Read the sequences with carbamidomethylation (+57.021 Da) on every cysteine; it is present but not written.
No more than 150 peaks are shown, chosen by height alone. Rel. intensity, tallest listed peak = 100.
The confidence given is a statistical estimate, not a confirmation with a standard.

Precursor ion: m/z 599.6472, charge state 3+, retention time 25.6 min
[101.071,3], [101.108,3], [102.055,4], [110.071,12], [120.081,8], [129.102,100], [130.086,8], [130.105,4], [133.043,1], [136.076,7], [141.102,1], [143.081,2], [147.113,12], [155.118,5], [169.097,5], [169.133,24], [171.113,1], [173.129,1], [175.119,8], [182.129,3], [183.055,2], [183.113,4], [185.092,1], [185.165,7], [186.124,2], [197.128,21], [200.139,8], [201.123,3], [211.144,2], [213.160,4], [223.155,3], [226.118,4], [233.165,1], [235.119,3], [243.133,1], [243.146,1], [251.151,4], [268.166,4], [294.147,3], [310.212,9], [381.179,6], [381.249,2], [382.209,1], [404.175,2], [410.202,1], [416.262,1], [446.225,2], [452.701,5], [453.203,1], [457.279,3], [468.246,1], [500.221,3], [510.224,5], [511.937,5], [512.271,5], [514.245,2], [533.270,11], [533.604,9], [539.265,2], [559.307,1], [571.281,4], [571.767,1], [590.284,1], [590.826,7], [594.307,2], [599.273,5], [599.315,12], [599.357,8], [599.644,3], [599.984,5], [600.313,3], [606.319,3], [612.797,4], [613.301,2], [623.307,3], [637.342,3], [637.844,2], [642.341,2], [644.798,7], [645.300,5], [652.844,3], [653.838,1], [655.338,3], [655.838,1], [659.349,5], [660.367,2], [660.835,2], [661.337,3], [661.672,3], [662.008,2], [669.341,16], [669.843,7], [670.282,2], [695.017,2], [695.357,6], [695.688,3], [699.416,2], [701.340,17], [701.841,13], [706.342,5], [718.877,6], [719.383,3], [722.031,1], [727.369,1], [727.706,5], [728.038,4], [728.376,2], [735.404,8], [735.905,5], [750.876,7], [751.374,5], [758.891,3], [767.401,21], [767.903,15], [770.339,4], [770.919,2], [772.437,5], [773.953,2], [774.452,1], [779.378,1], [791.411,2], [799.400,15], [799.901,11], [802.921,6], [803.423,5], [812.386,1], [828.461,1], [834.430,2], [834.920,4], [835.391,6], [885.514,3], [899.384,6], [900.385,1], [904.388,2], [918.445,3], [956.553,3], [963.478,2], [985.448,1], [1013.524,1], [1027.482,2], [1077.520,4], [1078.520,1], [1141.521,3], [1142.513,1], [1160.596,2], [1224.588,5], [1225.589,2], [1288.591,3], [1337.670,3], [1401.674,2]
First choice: KAPVLFNKEM(+15.99)IESM(+15.99)K - confident
Modified residues: oxidation on M10 and oxidation on M14
Formula: C79H133N19O24S2
Monoisotopic mass: 1795.9212 Da
Precursor mass error: -0.8 ppm
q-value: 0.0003
Protein match: NAD(P) transhydrogenase, mitochondrial (NNT, Q13423)
Species: Homo sapiens
Stretches of unproven order: none
Peak assignments: 147.11 = y1; 294.15 = y2; 381.18 = y3; 510.22 = y4; 623.31 = y5; 770.34 = y6; 899.38 = y7; 1027.48 = y8; 514.25 = y8²⁺; 1141.52 = y9; 1288.59 = y10; 644.80 = y10²⁺; 1401.67 = y11; 701.34 = y11²⁺; 750.88 = y12²⁺; 799.40 = y13²⁺; 533.27 = y13³⁺; 834.92 = y14²⁺; 200.14 = b2; 129.10 = y1-H2O; 130.09 = y1-NH3; 446.23 = y4-CH4SO; 559.31 = y5-CH4SO; 706.34 = y6-CH4SO; 835.39 = y7-CH4SO; 963.48 = y8-CH4SO; 1077.52 = y9-CH4SO; 1224.59 = y10-CH4SO; 612.80 = y10-CH4SO²⁺; 1337.67 = y11-CH4SO; 669.34 = y11-CH4SO²⁺; 718.88 = y12-CH4SO²⁺; 767.40 = y13-CH4SO²⁺; 802.92 = y14-CH4SO²⁺; 182.13 = b2-H2O; 183.11 = b2-NH3; 101.11 = a1; 599.64 = precursor³⁺; 268.17 = internal-APV; 310.21 = internal-PVL; 381.25 = internal-APVL; 457.28 = internal-PVLF; 699.42 = internal-PVLFNK; 102.06 = immonium E; 120.08 = immonium F; 130.11 = y1-H2O 13C; 533.60 = y13³⁺ 13C; 599.98 = precursor³⁺ 13C; 600.31 = precursor³⁺ 13C2; 613.30 = y10-CH4SO²⁺ 13C; 645.30 = y10²⁺ 13C; 669.84 = y11-CH4SO²⁺ 13C; 701.84 = y11²⁺ 13C; 719.38 = y12-CH4SO²⁺ 13C; 751.37 = y12²⁺ 13C; 767.90 = y13-CH4SO²⁺ 13C; 799.90 = y13²⁺ 13C; 803.42 = y14-CH4SO²⁺ 13C; 900.39 = y7 13C; 1078.52 = y9-CH4SO 13C; 1225.59 = y10-CH4SO 13C

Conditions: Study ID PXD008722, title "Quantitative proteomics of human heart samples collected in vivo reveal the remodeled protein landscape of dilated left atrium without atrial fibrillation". Organism: Homo sapiens. Conditions of this sample: material: right atrium biopsy; clinical group: mitral valve regurgitation; fraction: 11. The digestion used trypsin. Acquired on Q Exactive with HCD.